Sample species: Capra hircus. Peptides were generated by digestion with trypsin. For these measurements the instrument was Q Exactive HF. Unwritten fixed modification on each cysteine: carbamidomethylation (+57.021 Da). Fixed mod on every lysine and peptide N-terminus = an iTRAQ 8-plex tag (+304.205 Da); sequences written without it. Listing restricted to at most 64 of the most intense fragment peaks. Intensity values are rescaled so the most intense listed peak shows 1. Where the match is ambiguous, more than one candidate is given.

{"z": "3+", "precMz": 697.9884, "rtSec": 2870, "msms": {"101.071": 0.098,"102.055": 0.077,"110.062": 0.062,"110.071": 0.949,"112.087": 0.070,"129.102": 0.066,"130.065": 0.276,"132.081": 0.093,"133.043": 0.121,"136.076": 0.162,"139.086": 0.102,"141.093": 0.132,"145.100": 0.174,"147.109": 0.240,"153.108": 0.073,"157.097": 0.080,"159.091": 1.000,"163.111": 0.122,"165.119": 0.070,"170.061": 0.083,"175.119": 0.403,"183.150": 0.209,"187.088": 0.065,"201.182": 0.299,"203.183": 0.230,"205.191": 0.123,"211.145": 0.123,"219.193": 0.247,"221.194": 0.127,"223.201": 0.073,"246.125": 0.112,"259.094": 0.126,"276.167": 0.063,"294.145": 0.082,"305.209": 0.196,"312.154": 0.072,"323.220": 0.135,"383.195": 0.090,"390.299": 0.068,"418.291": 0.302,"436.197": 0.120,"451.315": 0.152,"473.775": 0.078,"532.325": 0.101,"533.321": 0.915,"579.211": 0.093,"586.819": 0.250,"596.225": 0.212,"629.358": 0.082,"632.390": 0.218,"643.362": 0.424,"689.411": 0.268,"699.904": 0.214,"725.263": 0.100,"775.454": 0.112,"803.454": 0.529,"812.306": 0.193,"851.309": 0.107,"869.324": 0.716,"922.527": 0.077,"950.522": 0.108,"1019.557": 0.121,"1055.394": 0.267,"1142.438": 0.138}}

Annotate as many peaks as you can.
102.055: imm E, 112.087: imm R-17, 129.102: VG-28 internal, 133.043: imm C(cam), 157.097: VG internal, 159.091: imm W, 175.119: y1, 276.167: y2, 390.299: a1, 418.291: b1, 436.197: y3, 533.321: b2, 596.225: y4, 632.390: b3, 689.411: b4, 725.263: y5, 775.454: a5, 803.454: b5, 812.306: y6, 851.309: y7-18, 869.324: y7, 922.527: a6, 950.522: b6, 1019.557: b7-18, 1055.394: y8, 1142.438: y9

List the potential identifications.
LDVGNFSWGSECCTR (confidence 99%)

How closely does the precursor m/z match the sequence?
Using the theoretical m/z of 697.9892, one obtains an error of -1.1 ppm.

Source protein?
Small ribosomal subunit protein eS8 (A0A8C2RFY1), residues 102 to 116; it is shared, with other genes numbering 7.

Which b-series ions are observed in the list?
b1, b2, b3, b4, b5 and b6.

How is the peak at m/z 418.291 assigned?
That peak, m/z 418.291, is b1: the first residue (L), charge 1+.